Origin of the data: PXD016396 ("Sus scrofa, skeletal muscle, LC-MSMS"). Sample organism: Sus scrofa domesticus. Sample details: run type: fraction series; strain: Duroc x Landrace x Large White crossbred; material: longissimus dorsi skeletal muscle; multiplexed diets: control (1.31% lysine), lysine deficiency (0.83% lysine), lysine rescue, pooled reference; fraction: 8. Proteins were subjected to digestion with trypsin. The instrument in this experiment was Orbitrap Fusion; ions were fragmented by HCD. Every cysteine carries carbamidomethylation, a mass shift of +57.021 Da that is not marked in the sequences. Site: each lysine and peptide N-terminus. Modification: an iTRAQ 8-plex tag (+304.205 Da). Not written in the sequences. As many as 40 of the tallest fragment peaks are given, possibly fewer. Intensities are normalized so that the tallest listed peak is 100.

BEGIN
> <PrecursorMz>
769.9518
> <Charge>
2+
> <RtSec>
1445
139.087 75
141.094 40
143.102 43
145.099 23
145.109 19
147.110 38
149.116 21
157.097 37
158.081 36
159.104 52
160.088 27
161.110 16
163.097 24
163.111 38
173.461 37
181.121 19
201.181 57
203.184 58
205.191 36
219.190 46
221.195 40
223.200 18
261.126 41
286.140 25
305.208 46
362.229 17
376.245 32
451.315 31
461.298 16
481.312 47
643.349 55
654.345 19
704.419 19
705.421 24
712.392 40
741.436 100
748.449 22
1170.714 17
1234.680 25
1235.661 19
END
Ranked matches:
1. AQTVSPAEK [low, 45%]
2. RPGQVRATHGR [very low, 10%]
3. AQTVAAGQGK [very low, 10%]
4. something unlisted [very low, 35%]
Precursor neutral mass: 1537.889 Da
Assignments for the first candidate: 376.25: b1, 451.32: y1, 704.42: b4, 748.45: y4